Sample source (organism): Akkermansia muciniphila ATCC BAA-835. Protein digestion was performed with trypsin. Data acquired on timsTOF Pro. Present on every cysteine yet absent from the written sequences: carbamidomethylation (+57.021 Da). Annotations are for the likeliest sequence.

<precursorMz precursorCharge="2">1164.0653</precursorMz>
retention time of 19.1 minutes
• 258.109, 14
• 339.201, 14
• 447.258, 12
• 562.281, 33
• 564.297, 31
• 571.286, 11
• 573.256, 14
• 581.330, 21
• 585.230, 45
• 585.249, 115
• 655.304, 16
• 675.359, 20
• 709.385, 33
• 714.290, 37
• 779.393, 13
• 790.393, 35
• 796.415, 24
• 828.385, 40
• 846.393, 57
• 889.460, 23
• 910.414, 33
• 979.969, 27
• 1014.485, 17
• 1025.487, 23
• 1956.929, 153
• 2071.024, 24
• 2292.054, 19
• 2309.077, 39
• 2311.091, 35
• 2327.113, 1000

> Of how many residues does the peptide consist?
21 amino acid residues.

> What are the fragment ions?
2327.113 precursor; 1956.929 y18; 790.393 y7; 709.385 b6; 562.281 y5; 564.297 b5-NH3; 796.415 b7; 1025.487 b9; 889.460 y8; 581.330 b5; 675.359 y6; 655.304 int PLQSND; 258.109 b2; 339.201 int PLQ; 779.393 b7-NH3; 447.258 y4

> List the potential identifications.
- QELPLQSNDPMNAVDLDTAQK, 0.99

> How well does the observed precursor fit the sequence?
The expected m/z is 1164.0628, making the error +2.1 ppm.

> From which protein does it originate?
Outer membrane protein assembly factor BamA (Amuc_1053, B2UQZ4), residues 417 to 437.

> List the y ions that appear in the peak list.
y4, y5, y6, y7, y8 and y18.